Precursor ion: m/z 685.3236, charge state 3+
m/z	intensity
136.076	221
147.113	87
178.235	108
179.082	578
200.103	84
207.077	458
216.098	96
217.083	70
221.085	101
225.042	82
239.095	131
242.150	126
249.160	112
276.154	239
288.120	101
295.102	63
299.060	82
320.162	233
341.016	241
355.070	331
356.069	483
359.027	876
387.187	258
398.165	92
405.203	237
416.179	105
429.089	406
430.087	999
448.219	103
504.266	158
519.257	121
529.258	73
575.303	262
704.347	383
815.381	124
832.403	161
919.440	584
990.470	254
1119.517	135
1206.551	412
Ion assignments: 919.440 (y8), 179.082 (a1), 207.077 (b1), 1206.551 (y11), 704.347 (y6), 575.303 (y5), 387.187 (y3-18), 990.470 (y9), 276.154 (y2), 405.203 (y3), 320.162 (b2), 136.076 (imm Y), 832.403 (y7), 504.266 (y4), 1119.517 (y10), 242.150 (int(IQ)), 815.381 (y7-17), 519.257 (b4), 416.179 (int(QATD)), 448.219 (b3), 288.120 (int(ATD)), 216.098 (int(SQ)), 147.113 (y1), 200.103 (int(QA)), 217.083 (int(TD))
Putative peptide: [Carbamyl]-YIQATDLSEASQEAVEEK
Estimated probability: 90%
Runners-up: none
Mods: carbamylation on the N-terminus
Formula: C86H136N22O36
Intensity explained: 57%
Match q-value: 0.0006

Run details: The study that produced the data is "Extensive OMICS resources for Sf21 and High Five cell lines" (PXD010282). The study covers Spodoptera frugiperda and Trichoplusia ni. Sample conditions: strain: High Five; material: cells; extract: tryptic peptides, high pH reversed-phase prefractionated; method: MaxQuant Andromeda peak list, HCD FTMS. Digestion was done with trypsin. Note that fragments of known charge are reported as if singly charged.